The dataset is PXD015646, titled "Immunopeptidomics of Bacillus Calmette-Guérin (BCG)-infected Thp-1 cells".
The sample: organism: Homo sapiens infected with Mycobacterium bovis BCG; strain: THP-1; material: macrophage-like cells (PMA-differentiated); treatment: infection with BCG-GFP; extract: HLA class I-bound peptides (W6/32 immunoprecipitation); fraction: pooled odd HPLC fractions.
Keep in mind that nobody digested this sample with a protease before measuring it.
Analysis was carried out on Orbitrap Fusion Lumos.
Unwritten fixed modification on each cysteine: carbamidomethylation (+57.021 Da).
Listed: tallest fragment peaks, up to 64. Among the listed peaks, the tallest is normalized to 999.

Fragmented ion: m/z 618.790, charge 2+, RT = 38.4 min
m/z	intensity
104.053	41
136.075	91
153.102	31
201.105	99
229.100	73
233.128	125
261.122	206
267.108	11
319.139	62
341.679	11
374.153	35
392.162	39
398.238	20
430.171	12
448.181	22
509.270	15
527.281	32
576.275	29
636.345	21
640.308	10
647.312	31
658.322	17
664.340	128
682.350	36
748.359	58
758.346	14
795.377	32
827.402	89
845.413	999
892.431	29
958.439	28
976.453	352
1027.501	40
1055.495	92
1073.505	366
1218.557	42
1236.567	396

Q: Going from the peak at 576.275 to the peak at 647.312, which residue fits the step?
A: Gap: 71.037 | Match: alanine (A) | Residue mass: 71.037

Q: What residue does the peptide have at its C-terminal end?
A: Y, tyrosine.

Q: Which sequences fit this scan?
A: {"YPMPTAKEHY": "almost certain"}

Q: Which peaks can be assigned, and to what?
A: imm(M) at 104.05 | imm(Y) at 136.08 | PM-CO internal at 201.11 | PM internal at 229.10 | a2 at 233.13 | b2 at 261.12 | EH internal at 267.11 | y2 at 319.14 | b3-H2O at 374.15 | b3 at 392.16 | PTAK internal at 398.24 | y3-H2O at 430.17 | y3 at 448.18 | PTAKE internal at 527.28 | y4 at 576.28 | y5 at 647.31 | PTAKEH internal at 664.34 | y6 at 748.36 | y7-H2O at 827.40 | y7 at 845.41 | y8-H2O at 958.44 | y8 at 976.45 | a9 at 1027.50 | b9 at 1055.50 | y9 at 1073.51 | prec at 1236.57

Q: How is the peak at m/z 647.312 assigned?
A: What appears at m/z 647.312 is y5, namely the last 5 residues (AKEHY), charge 1+.